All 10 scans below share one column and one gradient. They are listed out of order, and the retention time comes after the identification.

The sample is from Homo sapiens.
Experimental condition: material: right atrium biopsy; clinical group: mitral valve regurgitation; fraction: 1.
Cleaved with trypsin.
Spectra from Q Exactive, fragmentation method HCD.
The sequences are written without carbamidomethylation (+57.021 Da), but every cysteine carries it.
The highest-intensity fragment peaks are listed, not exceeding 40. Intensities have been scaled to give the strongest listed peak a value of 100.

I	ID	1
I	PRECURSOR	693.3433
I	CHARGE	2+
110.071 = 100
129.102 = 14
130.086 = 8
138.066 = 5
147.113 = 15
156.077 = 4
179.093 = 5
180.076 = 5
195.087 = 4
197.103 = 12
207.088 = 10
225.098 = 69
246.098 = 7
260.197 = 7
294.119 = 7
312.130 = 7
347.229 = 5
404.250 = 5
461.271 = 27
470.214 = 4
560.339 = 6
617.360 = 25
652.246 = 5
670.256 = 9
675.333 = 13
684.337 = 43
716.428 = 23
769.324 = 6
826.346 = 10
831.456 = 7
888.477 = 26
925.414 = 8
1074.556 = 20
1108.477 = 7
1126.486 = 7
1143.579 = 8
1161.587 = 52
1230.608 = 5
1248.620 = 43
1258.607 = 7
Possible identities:
1. HSSWGDVGVGGSLK, almost certain, 99%
Peak annotations:
  110.07 immonium H
  129.10 y1-H2O
  130.09 y1-NH3
  147.11 y1
  197.10 a2
  207.09 b2-H2O
  225.10 b2
  260.20 y2
  294.12 b3-H2O
  312.13 b3
  347.23 y3
  404.25 y4
  461.27 y5
  560.34 y6
  617.36 y7
  652.25 b6-H2O
  670.26 b6
  684.34 prec-H2O^2+
  716.43 y8
  769.32 b7
  826.35 b8
  831.46 y9
  888.48 y10
  925.41 b9
  1074.56 y11
  1108.48 b12-H2O
  1126.49 b12
  1143.58 y12-H2O
  1161.59 y12
  1230.61 y13-H2O
  1248.62 y13
tR = 30.0 min

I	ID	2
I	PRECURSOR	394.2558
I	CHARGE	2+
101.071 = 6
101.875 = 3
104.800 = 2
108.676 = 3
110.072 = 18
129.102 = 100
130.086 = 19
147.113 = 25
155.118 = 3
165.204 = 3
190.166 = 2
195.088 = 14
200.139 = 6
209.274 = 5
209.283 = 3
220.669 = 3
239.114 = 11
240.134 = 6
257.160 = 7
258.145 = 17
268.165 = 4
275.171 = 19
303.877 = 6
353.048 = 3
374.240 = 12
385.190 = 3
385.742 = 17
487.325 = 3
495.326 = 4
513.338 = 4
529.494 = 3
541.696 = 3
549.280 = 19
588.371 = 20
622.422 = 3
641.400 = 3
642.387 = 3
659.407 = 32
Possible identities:
1. KATIVQK, almost certain, 99%
Peak annotations:
  101.07 immonium Q
  129.10 y1-H2O
  130.09 y1-NH3
  147.11 y1
  200.14 b2
  257.16 y2-H2O
  258.15 y2-NH3
  275.17 y2
  374.24 y3
  385.74 prec-NH3^2+
  487.33 y4
  495.33 b5-H2O
  513.34 b5
  588.37 y5
  641.40 b6
  642.39 y6-NH3
  659.41 y6
tR = 3.7 min

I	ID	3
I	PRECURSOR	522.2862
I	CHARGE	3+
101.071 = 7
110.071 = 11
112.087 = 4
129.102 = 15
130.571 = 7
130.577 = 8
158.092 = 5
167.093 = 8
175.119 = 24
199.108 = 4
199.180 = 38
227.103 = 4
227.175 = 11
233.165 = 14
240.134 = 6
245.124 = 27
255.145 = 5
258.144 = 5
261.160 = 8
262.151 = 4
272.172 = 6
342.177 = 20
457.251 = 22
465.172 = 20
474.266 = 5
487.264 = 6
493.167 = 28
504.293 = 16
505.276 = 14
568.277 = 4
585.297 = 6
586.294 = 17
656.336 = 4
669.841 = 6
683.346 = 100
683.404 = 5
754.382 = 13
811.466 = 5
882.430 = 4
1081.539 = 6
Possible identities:
1. LIEKAQQAPEGQPR, almost certain, 99%
Peak annotations:
  101.07 immonium Q
  112.09 immonium R-NH3
  158.09 y1-NH3
  175.12 y1
  199.11 int PE-CO
  199.18 a2
  227.10 int PE
  227.18 b2
  240.13 int EK-H2O
  255.15 y2-NH3
  258.14 int EK
  272.17 y2
  342.18 y6^2+
  457.25 y4
  568.28 y5-H2O
  586.29 y5
  669.84 y12^2+
  683.35 y6
  683.40 b6
  754.38 y7
  811.47 b7
  1081.54 y10
tR = 15.1 min

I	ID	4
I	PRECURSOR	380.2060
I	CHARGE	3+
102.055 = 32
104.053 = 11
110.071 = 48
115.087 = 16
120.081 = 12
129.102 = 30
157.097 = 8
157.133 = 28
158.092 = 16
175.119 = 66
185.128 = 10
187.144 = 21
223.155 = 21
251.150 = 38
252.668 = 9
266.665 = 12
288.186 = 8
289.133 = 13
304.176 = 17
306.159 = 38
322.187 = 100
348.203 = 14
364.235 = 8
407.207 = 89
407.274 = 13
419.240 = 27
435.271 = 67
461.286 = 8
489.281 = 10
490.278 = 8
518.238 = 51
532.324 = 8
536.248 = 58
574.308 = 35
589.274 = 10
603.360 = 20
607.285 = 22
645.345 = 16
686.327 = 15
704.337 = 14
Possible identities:
1. AIHLPAETMR, almost certain, 99%
Peak annotations:
  102.06 immonium E
  104.05 immonium M
  110.07 immonium H
  157.13 a2
  158.09 y1-NH3
  175.12 y1
  185.13 b2
  223.16 int IH-CO
  251.15 int IH
  266.67 b5^2+
  289.13 y2-NH3
  304.18 b3-H2O
  306.16 y2
  322.19 b3
  348.20 int HLP
  364.24 int IHL
  407.21 y3
  407.27 a4
  419.24 int HLPA
  435.27 b4
  461.29 int IHLP
  518.24 y4-H2O
  532.32 b5
  536.25 y4
  589.27 y5-H2O
  603.36 b6
  607.29 y5
  686.33 y6-H2O
  704.34 y6
tR = 27.7 min

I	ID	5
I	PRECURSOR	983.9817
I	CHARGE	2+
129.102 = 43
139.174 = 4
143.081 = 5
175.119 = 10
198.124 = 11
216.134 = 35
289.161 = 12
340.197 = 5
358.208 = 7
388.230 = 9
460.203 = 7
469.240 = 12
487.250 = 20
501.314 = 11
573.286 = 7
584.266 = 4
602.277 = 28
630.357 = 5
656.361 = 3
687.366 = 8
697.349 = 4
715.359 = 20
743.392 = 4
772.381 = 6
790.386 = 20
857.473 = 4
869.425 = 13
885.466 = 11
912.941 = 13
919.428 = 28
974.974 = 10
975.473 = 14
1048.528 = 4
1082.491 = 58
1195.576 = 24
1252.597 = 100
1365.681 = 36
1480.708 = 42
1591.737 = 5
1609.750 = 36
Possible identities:
1. AASKEDLGLYECELVNR, almost certain, 99%
Peak annotations:
  143.08 b2
  175.12 y1
  198.12 int SK-H2O
  216.13 int SK
  289.16 y2
  340.20 b4-H2O
  358.21 b4
  388.23 y3
  460.20 int SKED
  469.24 b5-H2O
  487.25 b5
  501.31 y4
  584.27 b6-H2O
  602.28 b6
  630.36 y5
  687.37 a7
  697.35 b7-H2O
  715.36 b7
  772.38 b8
  790.39 y6
  857.47 a9
  869.43 y14^2+
  885.47 b9
  912.94 y15^2+
  919.43 y7
  974.97 prec-H2O^2+
  975.47 prec-NH3^2+
  1048.53 b10
  1082.49 y8
  1195.58 y9
  1252.60 y10
  1365.68 y11
  1480.71 y12
  1591.74 y13-H2O
  1609.75 y13
tR = 41.6 min

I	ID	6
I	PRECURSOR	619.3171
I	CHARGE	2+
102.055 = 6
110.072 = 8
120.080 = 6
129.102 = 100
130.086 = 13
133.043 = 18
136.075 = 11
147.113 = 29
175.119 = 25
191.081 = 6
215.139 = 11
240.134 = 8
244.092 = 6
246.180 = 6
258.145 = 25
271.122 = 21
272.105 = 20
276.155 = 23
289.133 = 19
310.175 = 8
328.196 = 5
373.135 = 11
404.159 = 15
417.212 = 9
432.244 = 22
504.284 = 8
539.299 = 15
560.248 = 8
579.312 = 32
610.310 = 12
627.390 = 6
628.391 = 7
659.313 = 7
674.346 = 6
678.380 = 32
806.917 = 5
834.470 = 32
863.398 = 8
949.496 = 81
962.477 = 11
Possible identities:
1. CKDGVVFGVEK, almost certain, 99%
Peak annotations:
  102.06 immonium E
  120.08 immonium F
  129.10 y1-H2O
  130.09 y1-NH3
  133.04 a1
  147.11 y1
  258.15 y2-H2O
  271.12 b2-H2O
  272.11 b2-NH3
  276.16 y2
  289.13 b2
  404.16 b3
  432.24 y4
  539.30 y10^2+
  560.25 b5
  579.31 y5
  610.31 prec-H2O^2+
  659.31 b6
  678.38 y6
  834.47 y8
  863.40 b8
  949.50 y9
  962.48 b9
tR = 22.8 min

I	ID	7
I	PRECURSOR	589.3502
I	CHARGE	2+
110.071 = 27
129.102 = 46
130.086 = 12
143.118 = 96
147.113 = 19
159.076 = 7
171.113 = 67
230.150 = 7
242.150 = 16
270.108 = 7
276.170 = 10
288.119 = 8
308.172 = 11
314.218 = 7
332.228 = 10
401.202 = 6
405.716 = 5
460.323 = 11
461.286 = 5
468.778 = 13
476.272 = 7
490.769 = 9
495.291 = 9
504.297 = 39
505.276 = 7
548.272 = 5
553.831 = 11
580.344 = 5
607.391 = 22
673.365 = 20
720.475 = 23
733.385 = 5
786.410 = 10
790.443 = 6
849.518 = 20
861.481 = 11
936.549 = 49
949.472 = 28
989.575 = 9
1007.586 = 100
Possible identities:
1. AVASEIFKGKK, almost certain, 99%
Peak annotations:
  129.10 y1-H2O
  130.09 y1-NH3
  143.12 a2
  147.11 y1
  159.08 int AS
  171.11 b2
  242.15 b3
  270.11 int ASE-H2O
  276.17 int FK
  288.12 int ASE
  314.22 y3-H2O
  332.23 y3
  401.20 int ASEI
  460.32 y4
  461.29 int FKGK
  468.78 y8^2+
  495.29 y9-H2O^2+
  504.30 y9^2+
  553.83 y10^2+
  580.34 prec-H2O^2+
  607.39 y5
  720.48 y6
  849.52 y7
  936.55 y8
  989.58 y9-H2O
  1007.59 y9
tR = 15.8 min

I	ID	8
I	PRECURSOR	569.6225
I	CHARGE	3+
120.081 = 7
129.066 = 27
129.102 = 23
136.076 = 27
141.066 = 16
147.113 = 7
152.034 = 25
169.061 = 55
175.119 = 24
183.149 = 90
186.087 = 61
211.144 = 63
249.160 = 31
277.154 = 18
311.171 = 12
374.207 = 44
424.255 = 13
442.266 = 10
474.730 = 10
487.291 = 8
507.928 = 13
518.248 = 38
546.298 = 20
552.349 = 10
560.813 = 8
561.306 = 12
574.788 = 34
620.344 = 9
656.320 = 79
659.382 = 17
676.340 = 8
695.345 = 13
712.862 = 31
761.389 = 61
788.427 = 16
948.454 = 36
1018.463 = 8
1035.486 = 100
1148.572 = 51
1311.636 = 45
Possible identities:
1. GQPLYLSCELNKER, almost certain, 99%
Peak annotations:
  136.08 immonium Y
  169.06 b2-NH3
  175.12 y1
  183.15 int PL-CO
  186.09 b2
  211.14 int PL
  249.16 int LY-CO
  277.15 int LY
  374.21 int PLY
  474.73 y7^2+
  487.29 int PLYL
  507.93 y12^3+
  518.25 y8^2+
  546.30 y4
  574.79 y9^2+
  656.32 y10^2+
  659.38 y5
  712.86 y11^2+
  761.39 y12^2+
  788.43 y6
  948.45 y7
  1018.46 y8-NH3
  1035.49 y8
  1148.57 y9
  1311.64 y10
tR = 33.2 min

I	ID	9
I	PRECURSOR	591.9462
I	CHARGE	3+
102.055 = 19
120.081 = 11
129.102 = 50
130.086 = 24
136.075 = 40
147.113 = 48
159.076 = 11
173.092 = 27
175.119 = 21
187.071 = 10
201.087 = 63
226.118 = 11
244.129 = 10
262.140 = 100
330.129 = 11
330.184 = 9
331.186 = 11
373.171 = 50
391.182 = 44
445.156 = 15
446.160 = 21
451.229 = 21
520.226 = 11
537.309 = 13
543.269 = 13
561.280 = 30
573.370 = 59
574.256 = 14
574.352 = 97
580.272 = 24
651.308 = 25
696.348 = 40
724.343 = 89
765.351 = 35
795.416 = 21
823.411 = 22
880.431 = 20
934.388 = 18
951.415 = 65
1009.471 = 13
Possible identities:
1. RMVSSYVGENAEFER, almost certain, 99%
Peak annotations:
  102.06 immonium E
  120.08 immonium F
  136.08 immonium Y
  175.12 y1
  226.12 y3^2+
  451.23 y3
  543.27 b5-H2O
  561.28 b5
  580.27 y4
  651.31 y5
  696.35 a6
  724.34 b6
  765.35 y6
  795.42 a7
  823.41 b7
  880.43 b8
  934.39 y8-NH3
  951.42 y8
  1009.47 b9
tR = 32.7 min

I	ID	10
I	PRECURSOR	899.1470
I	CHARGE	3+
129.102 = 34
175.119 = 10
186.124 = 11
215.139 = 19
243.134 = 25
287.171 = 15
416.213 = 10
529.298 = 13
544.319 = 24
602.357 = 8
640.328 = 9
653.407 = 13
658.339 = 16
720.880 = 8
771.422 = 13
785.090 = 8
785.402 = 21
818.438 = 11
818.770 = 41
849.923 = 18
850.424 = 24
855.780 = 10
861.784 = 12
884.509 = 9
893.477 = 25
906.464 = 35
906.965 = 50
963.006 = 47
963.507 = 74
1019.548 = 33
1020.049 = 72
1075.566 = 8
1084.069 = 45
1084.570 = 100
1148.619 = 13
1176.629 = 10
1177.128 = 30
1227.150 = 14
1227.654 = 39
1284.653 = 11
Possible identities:
1. LETGKEIIIEERPGQELTDVNGVR, almost certain, 99%
Peak annotations:
  175.12 y1
  186.12 int GK
  215.14 a2
  243.13 b2
  287.17 int TGK
  416.21 int ETGK
  529.30 b5
  544.32 y5
  640.33 b6-H2O
  658.34 b6
  720.88 y13^2+
  771.42 b7
  785.40 y14^2+
  818.44 y22^3+
  849.92 y15^2+
  850.42 y15^2+ M+1
  884.51 b8
  893.48 prec-NH3^3+
  906.46 y16^2+
  906.97 y16^2+ M+1
  963.01 y17^2+
  963.51 y17^2+ M+1
  1019.55 y18^2+
  1020.05 y18^2+ M+1
  1075.57 y19-NH3^2+
  1084.07 y19^2+
  1084.57 y19^2+ M+1
  1176.63 y21^2+
  1227.15 y22^2+
  1227.65 y22^2+ M+1
  1284.65 y12
tR = 41.6 min